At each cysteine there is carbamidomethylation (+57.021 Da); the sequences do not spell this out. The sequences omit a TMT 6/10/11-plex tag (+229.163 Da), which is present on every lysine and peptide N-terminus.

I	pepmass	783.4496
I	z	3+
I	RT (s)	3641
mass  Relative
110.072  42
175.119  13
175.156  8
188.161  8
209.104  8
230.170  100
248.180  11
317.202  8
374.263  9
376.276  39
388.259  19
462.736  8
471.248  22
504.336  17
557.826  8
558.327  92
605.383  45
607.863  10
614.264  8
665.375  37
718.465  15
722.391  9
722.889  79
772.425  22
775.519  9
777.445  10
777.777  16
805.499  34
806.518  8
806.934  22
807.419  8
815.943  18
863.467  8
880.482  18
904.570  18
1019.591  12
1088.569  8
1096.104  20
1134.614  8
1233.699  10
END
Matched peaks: 230.17 (cleaved tag); 317.20 (b1); 376.28 (y1); 388.26 (b3++); 504.34 (y2); 558.33 (b6++); 605.38 (y3); 607.86 (b7++); 665.38 (b8++); 718.47 (y4); 722.89 (b9++); 772.43 (b10++); 777.45 (precursor-H2O+++); 777.78 (precursor-NH3+++); 805.50 (y5); 806.93 (b11-H2O++); 807.42 (b11-NH3++); 815.94 (b11++); 904.57 (y6); 1019.59 (y7); 1134.61 (y8); 1233.70 (y9)
Best candidate: STKPQDVDDVSITQK, probability 0.99
Theoretical neutral mass: 2347.3203 Da | Precursor error: +2.8 ppm | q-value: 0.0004 | Protein's organism: Felis catus | Neutral mass: 2347.327 Da | Termini: one end was not made by the enzyme | Order taken from the database: T2-K3, P4-D6

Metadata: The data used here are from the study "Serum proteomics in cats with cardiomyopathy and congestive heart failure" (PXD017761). The specimen is from Felis catus. Experimental condition: material: serum. The proteins had been digested by trypsin. The experiment used Q Exactive as its mass spectrometer.